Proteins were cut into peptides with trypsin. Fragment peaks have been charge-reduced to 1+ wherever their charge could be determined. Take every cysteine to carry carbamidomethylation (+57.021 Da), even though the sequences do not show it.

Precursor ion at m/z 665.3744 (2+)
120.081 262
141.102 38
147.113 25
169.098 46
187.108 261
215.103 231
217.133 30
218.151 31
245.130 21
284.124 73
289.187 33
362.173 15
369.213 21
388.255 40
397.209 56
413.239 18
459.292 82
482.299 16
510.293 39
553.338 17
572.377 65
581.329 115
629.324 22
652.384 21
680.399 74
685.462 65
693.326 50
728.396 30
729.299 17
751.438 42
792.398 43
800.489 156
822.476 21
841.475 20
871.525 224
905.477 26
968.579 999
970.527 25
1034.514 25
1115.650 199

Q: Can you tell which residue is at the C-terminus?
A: The residue is lysine (K).

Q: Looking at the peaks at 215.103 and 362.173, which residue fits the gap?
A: Gap 147.070: phenylalanine (F), residue mass 147.068.

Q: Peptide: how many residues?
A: Residues: 13.

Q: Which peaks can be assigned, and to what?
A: y_10 = 968.579; imm. F = 120.081; a_2 = 187.108; b_2 = 215.103; y_9 = 871.525; y_11 = 1115.650; y_8 = 800.489; internal-PADLLA = 581.329; y_5 = 459.292; internal-PAD = 284.124; y_6 = 572.377; y_7 = 685.462; internal-PADL = 397.209; internal-PA = 169.098; y_4 = 388.255; internal-PADLL = 510.293; internal-PA-CO = 141.102; y_3 = 289.187; y_2 = 218.151; internal-FP-CO = 217.133; y_1 = 147.113; internal-FP = 245.130; internal-ADLL = 413.239; b_3 = 362.173

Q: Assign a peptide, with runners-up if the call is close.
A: DVFPADLLAVAAK
Reliability: 99%
Could also be: none found

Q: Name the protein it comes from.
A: 3-ketoacyl-CoA thiolase, mitochondrial-like (LOC113502219, A0A7E5WH75, Trichoplusia ni), residues 28 to 40.

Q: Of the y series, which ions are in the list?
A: y1, y2, y3, y4, y5, y6, y7, y8, y9, y10 and y11.

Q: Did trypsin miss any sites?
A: No missed cleavages.

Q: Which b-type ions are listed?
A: b2 and b3.